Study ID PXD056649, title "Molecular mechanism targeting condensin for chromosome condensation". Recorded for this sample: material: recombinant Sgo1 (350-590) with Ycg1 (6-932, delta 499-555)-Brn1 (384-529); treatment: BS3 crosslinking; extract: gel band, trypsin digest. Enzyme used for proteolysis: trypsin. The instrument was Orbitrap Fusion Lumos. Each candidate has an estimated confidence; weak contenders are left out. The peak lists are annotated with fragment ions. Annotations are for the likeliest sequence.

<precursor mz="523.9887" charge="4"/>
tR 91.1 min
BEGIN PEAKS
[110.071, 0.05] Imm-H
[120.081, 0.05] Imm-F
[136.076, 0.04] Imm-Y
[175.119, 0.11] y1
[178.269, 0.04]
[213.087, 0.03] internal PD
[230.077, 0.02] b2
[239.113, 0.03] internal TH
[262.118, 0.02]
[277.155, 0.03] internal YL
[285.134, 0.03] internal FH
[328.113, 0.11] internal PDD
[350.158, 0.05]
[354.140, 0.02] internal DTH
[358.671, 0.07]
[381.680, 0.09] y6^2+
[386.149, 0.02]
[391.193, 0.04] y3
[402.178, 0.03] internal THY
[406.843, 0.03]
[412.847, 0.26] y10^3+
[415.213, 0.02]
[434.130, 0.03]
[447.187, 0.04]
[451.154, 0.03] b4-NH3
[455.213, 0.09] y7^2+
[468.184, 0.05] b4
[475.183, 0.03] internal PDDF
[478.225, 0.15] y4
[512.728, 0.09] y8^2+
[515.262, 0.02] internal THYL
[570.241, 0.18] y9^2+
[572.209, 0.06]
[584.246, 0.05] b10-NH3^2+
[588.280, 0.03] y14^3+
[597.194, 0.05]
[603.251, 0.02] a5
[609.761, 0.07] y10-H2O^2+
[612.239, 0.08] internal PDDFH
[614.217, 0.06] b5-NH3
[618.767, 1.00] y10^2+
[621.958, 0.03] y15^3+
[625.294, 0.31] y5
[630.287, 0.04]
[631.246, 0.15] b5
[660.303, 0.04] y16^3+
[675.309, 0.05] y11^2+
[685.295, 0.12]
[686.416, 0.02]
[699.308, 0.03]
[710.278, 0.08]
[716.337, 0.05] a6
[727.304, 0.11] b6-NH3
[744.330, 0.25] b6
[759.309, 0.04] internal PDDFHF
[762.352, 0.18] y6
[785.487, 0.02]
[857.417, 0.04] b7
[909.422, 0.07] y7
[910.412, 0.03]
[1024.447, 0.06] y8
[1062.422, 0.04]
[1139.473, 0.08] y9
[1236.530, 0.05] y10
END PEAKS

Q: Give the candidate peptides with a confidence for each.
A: NDTHYLLPDDFHFSTDR, 99%

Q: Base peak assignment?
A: At m/z 618.767 the ion is y10^2+, which denotes the last 10 residues (PDDFHFSTDR), charge 2+.

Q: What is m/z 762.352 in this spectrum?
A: The peak at m/z 762.352 is assigned to y6, which represents the last 6 residues (HFSTDR), charge 1+.